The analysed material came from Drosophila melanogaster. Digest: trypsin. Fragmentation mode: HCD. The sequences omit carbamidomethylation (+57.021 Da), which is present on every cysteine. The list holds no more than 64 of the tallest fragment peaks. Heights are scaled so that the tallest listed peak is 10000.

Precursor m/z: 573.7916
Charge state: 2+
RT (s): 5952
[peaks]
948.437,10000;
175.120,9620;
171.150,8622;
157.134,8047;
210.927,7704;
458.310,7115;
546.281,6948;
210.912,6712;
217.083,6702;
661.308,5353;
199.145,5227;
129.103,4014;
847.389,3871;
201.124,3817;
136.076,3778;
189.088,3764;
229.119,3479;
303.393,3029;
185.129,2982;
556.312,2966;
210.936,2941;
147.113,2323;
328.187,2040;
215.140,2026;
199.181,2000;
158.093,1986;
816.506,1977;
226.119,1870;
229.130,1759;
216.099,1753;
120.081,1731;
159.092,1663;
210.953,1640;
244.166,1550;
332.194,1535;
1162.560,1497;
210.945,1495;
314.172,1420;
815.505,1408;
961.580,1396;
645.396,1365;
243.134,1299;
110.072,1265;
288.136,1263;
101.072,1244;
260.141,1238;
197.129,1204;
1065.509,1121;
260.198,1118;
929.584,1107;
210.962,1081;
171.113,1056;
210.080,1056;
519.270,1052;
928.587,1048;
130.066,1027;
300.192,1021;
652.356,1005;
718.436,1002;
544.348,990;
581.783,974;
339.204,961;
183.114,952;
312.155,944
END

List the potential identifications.
* VVTWDGWQR 99%

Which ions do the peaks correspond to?
immonium Q at 101.07 | y1-NH3+ at 158.09 | immonium W at 159.09 | a2+ at 171.15 | y1+ at 175.12 | b2+ at 199.15 | b3+ at 300.19 | y4+ at 546.28 | y5+ at 661.31 | y6+ at 847.39 | y7+ at 948.44

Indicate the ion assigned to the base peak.
What appears at m/z 948.437 is y7+, namely the last 7 residues (TWDGWQR), charge 1+.

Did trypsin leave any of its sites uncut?
Zero missed sites.

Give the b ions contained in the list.
b2 and b3.